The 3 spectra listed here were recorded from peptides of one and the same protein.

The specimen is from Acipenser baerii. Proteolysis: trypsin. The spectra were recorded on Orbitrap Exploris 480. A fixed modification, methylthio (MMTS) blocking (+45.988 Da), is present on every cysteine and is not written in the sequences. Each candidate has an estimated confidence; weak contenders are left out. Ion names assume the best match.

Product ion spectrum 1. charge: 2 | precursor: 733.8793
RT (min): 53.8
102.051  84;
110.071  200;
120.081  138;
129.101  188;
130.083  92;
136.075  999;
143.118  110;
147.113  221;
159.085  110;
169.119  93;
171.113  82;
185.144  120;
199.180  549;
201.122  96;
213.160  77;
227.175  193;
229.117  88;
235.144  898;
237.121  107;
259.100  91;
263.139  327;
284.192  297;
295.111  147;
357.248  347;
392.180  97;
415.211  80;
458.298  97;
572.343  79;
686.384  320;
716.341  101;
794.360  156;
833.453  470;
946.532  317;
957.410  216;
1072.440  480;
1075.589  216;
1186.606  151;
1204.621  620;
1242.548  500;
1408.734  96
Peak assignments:
147.113	y1 +K
357.248	y3 +PI
458.298	y4 +T
572.343	y5 +N
686.384	y6 +N
833.453	y7 +F
946.532	y8 +L
1075.589	y9 +E
1204.621	y10 +E
263.139	b2 +YV
392.180	b3 +E
129.101	y1-H2O
1186.606	y10-H2O
235.144	a2
201.122	int VE-CO
229.117	int VE
120.081	imm. F
136.075	imm. Y
Candidate: YVEELFNNTPIK
How sure: 99%
Likely co-fragmented peptide: LLGLDYSEYMHK [z=2] - b2 227.175, y3 415.211, y7 957.410, y8 1072.440, y10 1242.548

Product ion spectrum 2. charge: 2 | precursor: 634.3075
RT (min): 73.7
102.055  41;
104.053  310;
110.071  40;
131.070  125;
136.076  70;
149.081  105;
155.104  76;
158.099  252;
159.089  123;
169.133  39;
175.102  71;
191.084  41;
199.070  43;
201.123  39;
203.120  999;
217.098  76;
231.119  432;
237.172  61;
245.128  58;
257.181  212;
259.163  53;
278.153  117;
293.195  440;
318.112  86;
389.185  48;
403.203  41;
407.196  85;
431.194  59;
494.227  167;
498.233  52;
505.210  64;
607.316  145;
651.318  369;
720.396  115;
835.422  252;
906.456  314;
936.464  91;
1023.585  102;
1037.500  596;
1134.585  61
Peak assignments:
278.153	y2 +MK
407.196	y3 +E
494.227	y4 +S
607.316	y5 +L
720.396	y6 +L
835.422	y7 +D
906.456	y8 +A
1037.500	y9 +M
231.119	b2 +MV
389.185	y3-H2O
203.120	a2
201.123	int LS
318.112	int MAD
431.194	int MADL
102.055	imm. E
104.053	imm. M
Candidate: MVMADLLSEMK
How sure: 99%

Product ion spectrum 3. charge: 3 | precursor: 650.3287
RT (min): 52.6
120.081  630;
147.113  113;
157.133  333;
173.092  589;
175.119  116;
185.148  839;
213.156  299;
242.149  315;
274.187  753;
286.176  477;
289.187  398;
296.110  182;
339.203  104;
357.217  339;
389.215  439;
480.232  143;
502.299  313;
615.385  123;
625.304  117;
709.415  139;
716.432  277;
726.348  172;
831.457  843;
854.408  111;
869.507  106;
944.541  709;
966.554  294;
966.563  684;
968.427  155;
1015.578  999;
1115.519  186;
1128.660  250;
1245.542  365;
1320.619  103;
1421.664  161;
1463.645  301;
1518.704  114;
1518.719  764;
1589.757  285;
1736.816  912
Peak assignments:
175.119	y1 +R
274.187	y2 +V
389.215	y3 +D
1320.619	y11
1421.664	y12 +T
1518.719	y13 +P
1589.757	y14 +A
1736.816	y15 +F
120.081	imm. F
Candidate: LVFAPTGPLDRDYDDVR
How sure: 99%
Likely co-fragmented peptide: TAIAIDTIINQK [z=2] - y1 147.113, b2 173.092, b3 286.176, y4 502.299, y5 615.385, y6 716.432, y7 831.457, y8 944.541, y9 1015.578, y10 1128.660

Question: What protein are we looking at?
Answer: Aminopeptidase W07G4.4 (lap-2, A0AAD8CPG9, Acipenser oxyrinchus).

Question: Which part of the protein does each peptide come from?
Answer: LVFAPTGPLDRDYDDVR (70-86), YVEELFNNTPIK (198-209), MVMADLLSEMK (351-361).

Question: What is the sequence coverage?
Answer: Coverage: 40 of 515 residues, 8%.